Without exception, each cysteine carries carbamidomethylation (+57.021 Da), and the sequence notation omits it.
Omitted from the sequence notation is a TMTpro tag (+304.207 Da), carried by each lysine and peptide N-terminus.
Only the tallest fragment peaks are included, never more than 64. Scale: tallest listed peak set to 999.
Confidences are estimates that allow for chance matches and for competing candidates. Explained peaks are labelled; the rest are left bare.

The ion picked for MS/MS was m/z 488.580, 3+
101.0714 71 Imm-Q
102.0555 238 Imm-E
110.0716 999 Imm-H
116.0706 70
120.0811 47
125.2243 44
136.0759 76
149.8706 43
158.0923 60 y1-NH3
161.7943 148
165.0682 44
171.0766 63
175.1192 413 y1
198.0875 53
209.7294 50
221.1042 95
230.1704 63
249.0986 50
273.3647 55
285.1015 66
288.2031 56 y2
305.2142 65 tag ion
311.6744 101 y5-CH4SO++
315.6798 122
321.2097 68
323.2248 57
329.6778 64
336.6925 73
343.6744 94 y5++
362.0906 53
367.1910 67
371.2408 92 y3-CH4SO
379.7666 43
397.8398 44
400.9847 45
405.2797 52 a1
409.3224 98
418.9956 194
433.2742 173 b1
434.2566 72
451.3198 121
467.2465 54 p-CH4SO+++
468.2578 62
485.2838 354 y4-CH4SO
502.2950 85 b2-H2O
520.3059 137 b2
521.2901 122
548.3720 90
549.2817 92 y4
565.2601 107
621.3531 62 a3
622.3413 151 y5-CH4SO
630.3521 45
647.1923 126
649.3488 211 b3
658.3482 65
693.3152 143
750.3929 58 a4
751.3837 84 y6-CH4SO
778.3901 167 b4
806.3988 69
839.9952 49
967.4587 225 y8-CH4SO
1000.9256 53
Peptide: QSEEHNM(ox)LR
Confidence: confident, 99%
PTMs: oxidation on M7 | Elemental formula: C53[13C]7H99N17[15N]2O21S | Share of listed intensity explained: 58% | Bond coverage: 7 of 8 | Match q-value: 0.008 | From protein: Importin-11 (IPO11, Q9UI26) | Location: 612-620 | Species: Homo sapiens | Precursor neutral mass: 1462.718 Da | Order not shown by the fragments: N6-M7

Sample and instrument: Source species: Homo sapiens. Conditions of this sample: strain: PC3; fraction: 18. Proteolytic enzyme: trypsin. Tandem mass spectra were obtained on Q Exactive by means of HCD fragmentation.